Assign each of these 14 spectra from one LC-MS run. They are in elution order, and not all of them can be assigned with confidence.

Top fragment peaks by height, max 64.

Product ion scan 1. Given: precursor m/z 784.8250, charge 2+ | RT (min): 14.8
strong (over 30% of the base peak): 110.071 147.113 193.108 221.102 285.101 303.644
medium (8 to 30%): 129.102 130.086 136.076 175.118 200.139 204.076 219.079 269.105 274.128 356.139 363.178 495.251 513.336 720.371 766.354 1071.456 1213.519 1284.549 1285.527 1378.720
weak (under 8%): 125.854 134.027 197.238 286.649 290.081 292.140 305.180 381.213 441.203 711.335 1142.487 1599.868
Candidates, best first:
1. HM[Oxidation]AAASAEC[Carbamidomethyl]Q[Deamidated]NYAK: 80%
2. HM[Oxidation]AAASAEC[Carbamidomethyl]QN[Deamidated]YAK: 15%
The fragments leave the site open.
Protein's organism: Homo sapiens
Neutral mass: 1567.635 Da
Labelled peaks (best match): y1 147.113, y3 381.213, y4 495.251, y9 1071.456, y10 1142.487, y11 1213.519, y12 1284.549, b2 285.101, b3 356.139, y1-H2O 129.102, y1-NH3 130.086, y2-H2O 200.139, b2-CH4SO 221.102, b3-CH4SO 292.140, b4-CH4SO 363.178, internal-M[Oxidation]A 219.079, internal-EC[Carbamidomethyl] 290.081, immonium H 110.071, immonium Y 136.076

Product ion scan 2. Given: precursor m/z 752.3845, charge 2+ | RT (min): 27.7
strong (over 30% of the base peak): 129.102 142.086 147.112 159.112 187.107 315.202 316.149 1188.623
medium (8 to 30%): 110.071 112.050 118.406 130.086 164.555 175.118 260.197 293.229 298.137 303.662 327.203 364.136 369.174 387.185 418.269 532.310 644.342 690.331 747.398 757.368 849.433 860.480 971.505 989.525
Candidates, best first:
1. K[Carboxymethyl]EAQELSQNSAIK: 75%
Neutral mass: 1502.754 Da
Labelled peaks: y1 147.112, y2 260.197, y4 418.269, y5 532.310, y7 747.398, y8 860.480, y9 989.525, y11 1188.623, b2 316.149, b3 387.185, b6 757.368, y1-H2O 129.102, y1-NH3 130.086, y9-H2O 971.505, b2-H2O 298.137, b3-H2O 369.174, a1 159.112

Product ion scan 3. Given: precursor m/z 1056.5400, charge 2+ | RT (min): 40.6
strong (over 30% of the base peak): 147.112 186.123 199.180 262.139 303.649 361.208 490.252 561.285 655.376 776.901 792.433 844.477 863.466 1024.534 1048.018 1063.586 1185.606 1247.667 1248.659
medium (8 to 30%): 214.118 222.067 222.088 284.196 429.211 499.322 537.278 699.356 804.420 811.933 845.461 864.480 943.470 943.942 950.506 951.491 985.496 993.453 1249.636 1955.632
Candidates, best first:
1. IIGAK[Carbamidomethyl]DHASIQM[Oxidation]NVAEVDK: 65%
2. [Carbamidomethyl]-IIGAKDHASIQM[Oxidation]NVAEVDK: 5%
The fragments leave the site open.
Neutral mass: 2111.065 Da
Labelled peaks (best match): y1 147.112, y2 262.139, y3 361.208, y4 490.252, y5 561.285, b3 284.196, b6 655.376, b7 792.433, b8 863.466, b9 950.506, b10 1063.586, y9-CH4SO 985.496, y11-CH4SO 1185.606, b8-H2O 845.461, a2 199.180, precursor-CH4SO^2 1024.534, precursor-NH3^2 1048.018, internal-NV-CO 186.123, internal-NV 214.118, internal-GAK[Carbamidomethyl]D 429.211

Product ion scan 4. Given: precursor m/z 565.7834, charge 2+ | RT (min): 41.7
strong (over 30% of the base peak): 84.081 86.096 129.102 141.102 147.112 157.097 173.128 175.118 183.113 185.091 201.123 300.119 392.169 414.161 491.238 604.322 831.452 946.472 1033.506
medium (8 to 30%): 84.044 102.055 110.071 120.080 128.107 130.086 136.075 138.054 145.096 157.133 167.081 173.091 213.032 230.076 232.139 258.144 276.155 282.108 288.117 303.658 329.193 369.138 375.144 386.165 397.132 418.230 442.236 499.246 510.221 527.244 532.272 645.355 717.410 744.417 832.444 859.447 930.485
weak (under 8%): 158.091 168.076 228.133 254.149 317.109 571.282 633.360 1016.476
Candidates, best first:
1. PSDNLIVC[Carbamidomethyl]GR: 99%
Chemical formula: C46H79N15O16S
Error: -2.4 ppm
Protein's organism: Homo sapiens
Neutral mass: 1129.552 Da
Labelled peaks: y1 175.118, y2 232.139, y3 392.169, y4 491.238, y5 604.322, y6 717.410, y7 831.452, y8 946.472, y9 1033.506, b2 185.091, b3 300.119, b4 414.161, b5 527.244, y1-NH3 158.091, y3-NH3 375.144, y9-NH3 1016.476, b2-H2O 167.081, b3-H2O 282.108, b4-NH3 397.132, b5-NH3 510.221, a2 157.097, a4 386.165, a5 499.246, internal-NL 228.133, internal-DN 230.076, internal-SDN 317.109, immonium L/I 86.096

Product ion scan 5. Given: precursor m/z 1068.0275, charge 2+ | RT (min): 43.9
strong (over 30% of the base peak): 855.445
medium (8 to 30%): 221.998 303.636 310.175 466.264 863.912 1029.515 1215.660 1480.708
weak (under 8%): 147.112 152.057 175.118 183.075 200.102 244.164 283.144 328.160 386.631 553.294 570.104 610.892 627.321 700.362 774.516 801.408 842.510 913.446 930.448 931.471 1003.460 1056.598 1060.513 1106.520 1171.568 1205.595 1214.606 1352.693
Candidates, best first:
1. AQQNNVEHK[Carbamidomethyl]VETFSGVYK: 55%
2. AQQNNVEH[Carbamidomethyl]KVETFSGVYK: 15%
The fragments leave the site open.
Neutral mass: 2134.040 Da
Labelled peaks (best match): y1 147.112, y2 310.175, y4 466.264, y5 553.294, y6 700.362, y7 801.408, y8 930.448, y9 1029.515, b2 200.102, b3 328.160, b9 1106.520, b10 1205.595, b15^2 863.912, b16^2 913.446, b2-NH3 183.075

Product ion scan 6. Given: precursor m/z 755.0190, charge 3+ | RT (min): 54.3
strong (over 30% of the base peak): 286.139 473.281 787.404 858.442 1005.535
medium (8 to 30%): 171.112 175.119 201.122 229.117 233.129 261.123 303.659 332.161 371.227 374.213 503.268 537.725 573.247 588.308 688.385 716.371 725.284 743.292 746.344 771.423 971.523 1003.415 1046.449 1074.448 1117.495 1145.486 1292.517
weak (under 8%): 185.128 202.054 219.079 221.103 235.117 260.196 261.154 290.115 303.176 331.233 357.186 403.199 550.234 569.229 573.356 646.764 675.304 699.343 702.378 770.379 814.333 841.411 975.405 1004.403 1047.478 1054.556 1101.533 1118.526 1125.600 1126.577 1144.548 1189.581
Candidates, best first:
1. AD[Dehydrated]RDESSPYAAM[Oxidation]LAAQDVAQR: 40%
2. ADRD[Dehydrated]ESSPYAAM[Oxidation]LAAQDVAQR: 40%
3. ADRDE[Dehydrated]SSPYAAM[Oxidation]LAAQDVAQR: 5%
The fragments leave the site open.
Protein's organism: Homo sapiens
Neutral mass: 2262.035 Da
Labelled peaks (best match): y1 175.119, y2 303.176, y3 374.213, y4 473.281, y5 588.308, y6 716.371, y7 787.404, y8 858.442, y9 971.523, y11 1189.581, b5 569.229, b7 743.292, b9 1003.415, b10 1074.448, b10^2 537.725, b11 1145.486, b11^2 573.247, b12 1292.517, b12^2 646.764, y3-NH3 357.186, y6-NH3 699.343, y7-NH3 770.379, y8-NH3 841.411, y10-CH4SO 1054.556, y10-NH3 1101.533, y11-CH4SO 1125.600, b7-H2O 725.284, a10 1046.449, a11 1117.495, internal-VA 171.112, internal-LA 185.128, internal-AM[Oxidation] 219.079, internal-PY-CO 233.129, internal-PY 261.123, internal-DVA 286.139, internal-AAM[Oxidation] 290.115, internal-PYA 332.161, internal-PYAA 403.199, internal-PYAAM[Oxidation] 550.234

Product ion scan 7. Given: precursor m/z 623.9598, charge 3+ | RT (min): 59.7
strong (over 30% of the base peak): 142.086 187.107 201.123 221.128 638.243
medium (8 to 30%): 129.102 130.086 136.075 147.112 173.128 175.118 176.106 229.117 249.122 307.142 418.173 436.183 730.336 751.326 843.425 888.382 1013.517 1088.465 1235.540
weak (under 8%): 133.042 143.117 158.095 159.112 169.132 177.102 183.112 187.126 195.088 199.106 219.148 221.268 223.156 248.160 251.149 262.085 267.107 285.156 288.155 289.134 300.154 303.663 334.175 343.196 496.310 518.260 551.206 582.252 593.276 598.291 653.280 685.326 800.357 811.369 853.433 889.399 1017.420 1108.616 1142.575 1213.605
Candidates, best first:
1. TFK[Carboxymethyl]TVFAEHISDEC[Carbamidomethyl]K: 75%
Neutral mass: 1868.858 Da
Labelled peaks: y1 147.112, y2 307.142, y3 436.183, y4 551.206, y5 638.243, y6 751.326, y7 888.382, y8 1017.420, y9 1088.465, y10 1235.540, y13^2 811.369, b2 249.122, b7 853.433, y1-H2O 129.102, y1-NH3 130.086, y2-H2O 289.134, y3-H2O 418.173, y4-H2O^2 267.107, b4-H2O 518.260, a2 221.128, internal-TV-CO 173.128, internal-TV-H2O 183.112, internal-TV 201.123, internal-HI-CO 223.156, internal-HI 251.149, internal-K[Carboxymethyl]T 288.155, internal-FK[Carboxymethyl] 334.175, immonium C(cam) 133.042

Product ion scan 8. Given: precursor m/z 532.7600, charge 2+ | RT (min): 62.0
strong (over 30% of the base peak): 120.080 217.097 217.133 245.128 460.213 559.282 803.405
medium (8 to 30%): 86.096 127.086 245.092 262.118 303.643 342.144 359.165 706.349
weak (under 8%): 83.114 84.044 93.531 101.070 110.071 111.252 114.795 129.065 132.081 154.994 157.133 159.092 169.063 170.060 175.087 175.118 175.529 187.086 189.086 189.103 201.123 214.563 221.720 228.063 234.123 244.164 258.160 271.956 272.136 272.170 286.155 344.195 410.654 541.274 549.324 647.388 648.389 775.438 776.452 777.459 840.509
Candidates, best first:
1. FNPFVTSD[Dehydrated]R: 85%
Chemical formula: C49H69N13O14
Error: -3.0 ppm
Neutral mass: 1063.505 Da
Labelled peaks: y1 175.118, y2 272.136, y4 460.213, y5 559.282, y7 803.405, b2 262.118, b3 359.165, b6 706.349, y5-H2O 541.274, b2-NH3 245.092, b3-NH3 342.144, a2 234.123, internal-TS 189.086, internal-VT 201.123, internal-PF-CO 217.133, internal-PF 245.128, internal-PFV 344.195, immonium F 120.080

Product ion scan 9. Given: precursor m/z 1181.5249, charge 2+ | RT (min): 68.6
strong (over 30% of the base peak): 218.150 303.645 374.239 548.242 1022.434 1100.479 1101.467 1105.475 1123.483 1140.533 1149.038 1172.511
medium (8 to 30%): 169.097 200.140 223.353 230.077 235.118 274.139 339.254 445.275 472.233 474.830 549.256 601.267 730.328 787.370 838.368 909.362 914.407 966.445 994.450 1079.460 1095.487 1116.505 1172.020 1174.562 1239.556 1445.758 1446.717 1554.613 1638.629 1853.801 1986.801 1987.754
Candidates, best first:
1. ERFDSNC[Carbamidomethyl]ITPGTEFM[Oxidation]DNLAK selected as M+1: 85%
2. ERFDSNC[Carbamidomethyl]ITP[Oxidation]GTEFMDNLAK selected as M+1: 5%
The fragments leave the site open.
Chemical formula: C99H153N27O36S2
Protein's organism: Homo sapiens
Neutral mass: 2361.035 Da (M+1 peak)
Labelled peaks (best match): y2 218.150, y4 445.275, y19^2 1116.505, b4 548.242, b8 1022.434, b9 1123.483, y2-H2O 200.140, b9-H2O 1105.475, a9 1095.487, precursor-H2O^2 1172.020, precursor-NH3^2 1172.511

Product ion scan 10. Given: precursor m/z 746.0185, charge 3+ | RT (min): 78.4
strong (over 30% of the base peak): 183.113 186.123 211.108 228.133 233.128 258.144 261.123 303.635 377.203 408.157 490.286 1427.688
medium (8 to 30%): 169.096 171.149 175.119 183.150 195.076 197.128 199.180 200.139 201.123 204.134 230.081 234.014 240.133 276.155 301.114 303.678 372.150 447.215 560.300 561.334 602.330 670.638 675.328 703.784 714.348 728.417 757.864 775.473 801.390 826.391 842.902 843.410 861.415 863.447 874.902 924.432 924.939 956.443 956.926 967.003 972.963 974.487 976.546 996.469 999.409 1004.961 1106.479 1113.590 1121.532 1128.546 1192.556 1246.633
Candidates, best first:
1. INPYM[Oxidation]SSPC[Carbamidomethyl]H[Carbamidomethyl]IEMILTEK: 55%
Neutral mass: 2235.034 Da
Labelled peaks: y2 276.155, y3 377.203, y4 490.286, y7 863.447, y8 976.546, y11 1427.688, y11^2 714.348, y12^2 757.864, y13^2 801.390, y14^2 874.902, y15^2 956.443, y16^2 1004.961, b2 228.133, y2-H2O 258.144, y14-CH4SO^2 842.902, y15-CH4SO^2 924.432, y16-CH4SO^2 972.963, y16-NH3^2 996.469, b2-NH3 211.108, a2 200.139, internal-PYM[Oxidation] 408.157, y15-CH4SO^2 iso1 924.939

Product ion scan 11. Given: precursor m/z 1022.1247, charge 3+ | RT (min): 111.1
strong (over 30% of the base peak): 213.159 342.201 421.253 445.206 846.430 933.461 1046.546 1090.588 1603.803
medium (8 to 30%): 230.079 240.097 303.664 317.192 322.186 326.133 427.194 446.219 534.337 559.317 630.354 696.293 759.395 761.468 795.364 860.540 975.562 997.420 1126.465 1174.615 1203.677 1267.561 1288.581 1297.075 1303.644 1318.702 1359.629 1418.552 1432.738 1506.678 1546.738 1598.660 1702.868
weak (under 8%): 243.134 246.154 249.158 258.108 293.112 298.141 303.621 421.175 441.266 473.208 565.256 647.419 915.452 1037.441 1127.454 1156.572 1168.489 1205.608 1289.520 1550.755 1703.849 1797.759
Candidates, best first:
1. VD[Dehydrated]EFPLC[Carbamidomethyl]GHMVSDEYEQLSSEALEAAR: 75%
2. VDE[Dehydrated]FPLC[Carbamidomethyl]GHMVSDEYEQLSSEALEAAR: 10%
The fragments leave the site open.
Protein's organism: Homo sapiens
Neutral mass: 3063.352 Da
Labelled peaks (best match): y2 246.154, y3 317.192, y5 559.317, y6 630.354, y7 759.395, y8 846.430, y9 933.461, y10 1046.546, y11 1174.615, y12 1303.644, b3 326.133, b4 473.208, b9 1037.441, b10 1168.489, b11 1267.561, b14 1598.660, y9-H2O 915.452, a3 298.141, a4 445.206, internal-PLC[Carbamidomethyl]GH 565.256, internal-PLC[Carbamidomethyl]GHM 696.293

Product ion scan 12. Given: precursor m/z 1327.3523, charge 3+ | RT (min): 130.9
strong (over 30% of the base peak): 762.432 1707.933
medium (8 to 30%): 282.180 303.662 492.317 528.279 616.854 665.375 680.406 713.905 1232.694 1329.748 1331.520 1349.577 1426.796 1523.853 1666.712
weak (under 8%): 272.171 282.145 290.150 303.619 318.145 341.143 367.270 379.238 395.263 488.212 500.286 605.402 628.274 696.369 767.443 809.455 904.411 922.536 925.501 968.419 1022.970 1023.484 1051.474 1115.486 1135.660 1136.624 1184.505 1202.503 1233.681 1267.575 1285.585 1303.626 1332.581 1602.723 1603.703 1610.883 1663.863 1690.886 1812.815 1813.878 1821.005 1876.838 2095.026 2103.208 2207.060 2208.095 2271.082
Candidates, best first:
1. LTHM[Oxidation]EPQDFSFPGYPLPALIPSPPPPPLGTSPPLTPR selected as M+2: 98%
Chemical formula: C187H281N43O51S
Protein's organism: Homo sapiens
Neutral mass: 3979.035 Da (M+2 peak)
Labelled peaks: y2 272.171, y6 680.406, y7 767.443, y9 925.501, y12 1232.694, y12^2 616.854, y13 1329.748, y13^2 665.375, y14 1426.796, y14^2 713.905, y15 1523.853, y15^2 762.432, y16 1610.883, y17 1707.933, y18 1821.005, b5 628.274, b8 968.419, b9 1115.486, b10 1202.503, b11 1349.577, b14 1666.712, b16 1876.838, b18^2 1022.970, b20 2271.082, y17-NH3 1690.886, b8-CH4SO 904.411, b9-CH4SO 1051.474, b10-H2O 1184.505, b11-CH4SO 1285.585, b14-CH4SO 1602.723, internal-PSP 282.145, internal-LPA 282.180, internal-PGY 318.145, internal-PQD 341.143, internal-LPAL 395.263, internal-PQDF 488.212, internal-PLPAL 492.317, internal-PGYPL 528.279, internal-PLPALI 605.402

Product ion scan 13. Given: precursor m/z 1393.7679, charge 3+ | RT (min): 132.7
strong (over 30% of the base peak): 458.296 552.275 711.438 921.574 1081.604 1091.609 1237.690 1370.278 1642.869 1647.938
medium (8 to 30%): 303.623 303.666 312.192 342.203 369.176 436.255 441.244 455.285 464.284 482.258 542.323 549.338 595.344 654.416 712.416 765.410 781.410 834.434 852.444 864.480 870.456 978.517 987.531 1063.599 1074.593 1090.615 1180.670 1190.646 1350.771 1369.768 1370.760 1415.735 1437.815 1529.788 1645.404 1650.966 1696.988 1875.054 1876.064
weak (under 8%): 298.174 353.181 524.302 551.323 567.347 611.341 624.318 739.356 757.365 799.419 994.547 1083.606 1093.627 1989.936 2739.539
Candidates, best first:
1. LRELQNVEC[Carbamidomethyl]VTAVRAGLGSIIPLQLLTMLSPLEM[Oxidation]ELR: 50%
Neutral mass: 4178.282 Da
Labelled peaks: y13^2 781.410, y18^2 1063.599, b15^2 870.456

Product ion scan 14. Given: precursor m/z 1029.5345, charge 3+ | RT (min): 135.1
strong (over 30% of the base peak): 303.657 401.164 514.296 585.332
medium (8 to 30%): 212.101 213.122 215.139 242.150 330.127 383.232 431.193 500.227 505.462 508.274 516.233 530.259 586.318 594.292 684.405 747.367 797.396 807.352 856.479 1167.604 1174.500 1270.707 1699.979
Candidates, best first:
1. GDHAWSFLKDFLAGGVAAAVSKTAVAPIER selected as M+2: 60%
Neutral mass: 3085.582 Da (M+2 peak)
Labelled peaks: y4 514.296, y5 585.332, y6 684.405, y8 856.479, b7^2 401.164, internal-LAG 242.150

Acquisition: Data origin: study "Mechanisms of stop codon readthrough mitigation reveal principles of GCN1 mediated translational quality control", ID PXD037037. Organisms in this study: Caenorhabditis elegans and Homo sapiens. Proteins were cut into peptides with trypsin. Instrument: Q Exactive HF; fragmentation: HCD.